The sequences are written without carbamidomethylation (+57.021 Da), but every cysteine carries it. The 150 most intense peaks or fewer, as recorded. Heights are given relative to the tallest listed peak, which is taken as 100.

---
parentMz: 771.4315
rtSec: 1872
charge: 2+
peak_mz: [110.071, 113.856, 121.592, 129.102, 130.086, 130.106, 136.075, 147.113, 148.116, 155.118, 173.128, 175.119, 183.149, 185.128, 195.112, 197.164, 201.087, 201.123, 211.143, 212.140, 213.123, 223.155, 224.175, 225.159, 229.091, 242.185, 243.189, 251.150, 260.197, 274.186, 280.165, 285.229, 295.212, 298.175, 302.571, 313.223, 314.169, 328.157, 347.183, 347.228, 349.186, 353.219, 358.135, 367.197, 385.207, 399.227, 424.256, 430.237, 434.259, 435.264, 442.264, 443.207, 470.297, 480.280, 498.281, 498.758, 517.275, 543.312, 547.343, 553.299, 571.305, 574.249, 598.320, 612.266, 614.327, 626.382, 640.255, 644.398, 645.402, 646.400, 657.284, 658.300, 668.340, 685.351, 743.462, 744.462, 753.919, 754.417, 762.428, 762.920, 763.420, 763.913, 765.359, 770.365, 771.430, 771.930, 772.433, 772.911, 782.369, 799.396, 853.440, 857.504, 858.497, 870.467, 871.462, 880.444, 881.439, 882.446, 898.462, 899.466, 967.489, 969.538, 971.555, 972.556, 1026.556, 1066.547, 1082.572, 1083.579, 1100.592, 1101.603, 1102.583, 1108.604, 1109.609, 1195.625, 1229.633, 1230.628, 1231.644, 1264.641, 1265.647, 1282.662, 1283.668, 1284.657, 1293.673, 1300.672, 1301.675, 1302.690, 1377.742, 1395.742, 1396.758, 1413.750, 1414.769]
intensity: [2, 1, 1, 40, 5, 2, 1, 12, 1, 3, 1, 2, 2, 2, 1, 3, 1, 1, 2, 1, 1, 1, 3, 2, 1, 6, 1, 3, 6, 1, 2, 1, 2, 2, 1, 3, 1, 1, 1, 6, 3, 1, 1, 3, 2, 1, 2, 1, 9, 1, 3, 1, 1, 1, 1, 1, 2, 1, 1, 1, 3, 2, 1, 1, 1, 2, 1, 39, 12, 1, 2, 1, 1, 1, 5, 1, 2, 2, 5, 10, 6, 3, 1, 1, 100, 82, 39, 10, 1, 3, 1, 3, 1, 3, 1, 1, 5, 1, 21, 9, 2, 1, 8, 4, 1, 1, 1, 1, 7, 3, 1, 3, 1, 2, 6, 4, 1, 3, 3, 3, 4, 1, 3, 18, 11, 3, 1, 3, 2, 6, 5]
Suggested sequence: none found
Observed mass: 1540.848 Da

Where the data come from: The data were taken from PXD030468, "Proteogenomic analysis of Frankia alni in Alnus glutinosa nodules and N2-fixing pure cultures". The digesting enzyme was trypsin. Tandem mass spectra were obtained on Q Exactive HF.